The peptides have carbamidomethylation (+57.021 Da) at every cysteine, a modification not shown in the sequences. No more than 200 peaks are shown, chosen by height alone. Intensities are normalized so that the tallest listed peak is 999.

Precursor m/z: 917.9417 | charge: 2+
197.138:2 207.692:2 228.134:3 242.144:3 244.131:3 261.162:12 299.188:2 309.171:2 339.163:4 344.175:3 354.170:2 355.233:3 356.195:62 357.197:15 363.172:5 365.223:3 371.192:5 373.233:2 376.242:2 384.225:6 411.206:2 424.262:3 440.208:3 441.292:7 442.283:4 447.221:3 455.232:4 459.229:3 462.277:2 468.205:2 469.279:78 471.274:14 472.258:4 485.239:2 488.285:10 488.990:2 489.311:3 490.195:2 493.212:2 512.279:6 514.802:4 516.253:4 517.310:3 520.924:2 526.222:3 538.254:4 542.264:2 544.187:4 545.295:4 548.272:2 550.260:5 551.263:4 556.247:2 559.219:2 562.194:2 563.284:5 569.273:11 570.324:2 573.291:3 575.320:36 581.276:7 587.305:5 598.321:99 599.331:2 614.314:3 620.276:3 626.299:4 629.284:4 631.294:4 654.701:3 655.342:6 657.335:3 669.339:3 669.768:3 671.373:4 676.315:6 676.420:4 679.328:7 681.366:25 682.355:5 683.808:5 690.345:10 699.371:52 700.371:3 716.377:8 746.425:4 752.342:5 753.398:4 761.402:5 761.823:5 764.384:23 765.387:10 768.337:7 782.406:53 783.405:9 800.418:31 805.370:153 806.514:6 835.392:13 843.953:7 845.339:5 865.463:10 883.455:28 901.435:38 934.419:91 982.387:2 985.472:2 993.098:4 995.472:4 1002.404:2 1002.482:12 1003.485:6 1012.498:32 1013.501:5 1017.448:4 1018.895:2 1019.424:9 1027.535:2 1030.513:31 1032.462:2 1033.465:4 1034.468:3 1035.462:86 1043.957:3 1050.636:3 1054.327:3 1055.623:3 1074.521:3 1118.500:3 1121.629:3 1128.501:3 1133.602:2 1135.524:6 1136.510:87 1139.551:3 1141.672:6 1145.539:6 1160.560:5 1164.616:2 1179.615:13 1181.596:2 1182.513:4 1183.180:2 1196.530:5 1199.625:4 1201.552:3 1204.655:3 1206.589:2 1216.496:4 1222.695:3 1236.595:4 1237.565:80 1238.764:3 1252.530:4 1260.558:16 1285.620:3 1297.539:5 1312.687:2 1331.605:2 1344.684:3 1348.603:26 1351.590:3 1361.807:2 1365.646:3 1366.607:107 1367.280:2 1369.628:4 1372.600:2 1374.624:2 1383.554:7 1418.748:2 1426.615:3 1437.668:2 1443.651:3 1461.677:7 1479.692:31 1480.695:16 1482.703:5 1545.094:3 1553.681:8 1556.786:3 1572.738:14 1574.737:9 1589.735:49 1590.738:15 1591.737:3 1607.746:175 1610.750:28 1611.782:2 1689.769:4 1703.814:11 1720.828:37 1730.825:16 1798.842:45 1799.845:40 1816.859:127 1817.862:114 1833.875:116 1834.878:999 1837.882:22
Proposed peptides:
1. NLQIETTTEN[Deamidated]DSNINK: 0.99
Theoretical neutral mass: 1833.8592 Da
Share of listed intensity explained: 69%
Bonds covered: 13 of 15
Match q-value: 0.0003
Precursor neutral mass: 1833.869 Da
Order not shown by the fragments: N13-I14, N15-K16
Peaks accounted for:
228.134: b2
244.131: y2-NH3
339.163: b3-NH3
355.233: LQI internal
356.195: b3
357.197: b3 isotope
371.192: QIE internal
469.279: b4
488.285: y4
570.324: a5
575.320: y5
598.321: b5
671.373: a6
681.366: b6-H2O
683.808: y12(2+)
690.345: y6
699.371: b6
700.371: b6 isotope
782.406: b7-H2O
783.405: b7-H2O isotope
800.418: b7
805.370: y7
883.455: b8-H2O
934.419: y8
1012.498: b9-H2O
1013.501: b9-H2O isotope
1017.448: y9-H2O
1030.513: b9
1035.462: y9
1118.500: y10-H2O
1128.501: b10-NH3
1136.510: y10
1145.539: b10
1237.565: y11
1260.558: b11
1348.603: y12-H2O
1366.607: y12
1461.677: y13-H2O
1479.692: y13
1480.695: y13 isotope
1574.737: b14
1589.735: y14-H2O
1590.738: y14-H2O isotope
1591.737: y14-H2O 2nd isotope
1607.746: y14
1703.814: y15-NH3
1720.828: y15
1834.878: parent

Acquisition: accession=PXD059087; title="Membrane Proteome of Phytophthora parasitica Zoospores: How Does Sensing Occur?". Sample species: Phytophthora nicotianae. Experimental condition: material: zoospore flagella membrane fraction; time: zoospore stage; medium: V8 liquid medium, then 2% water agar for 7 days, zoospores released in water; extract: membrane-enriched (Mem-PER), SDS-PAGE gel band in-gel tryptic digest. Digested with trypsin. The peptides were measured on timsTOF Pro.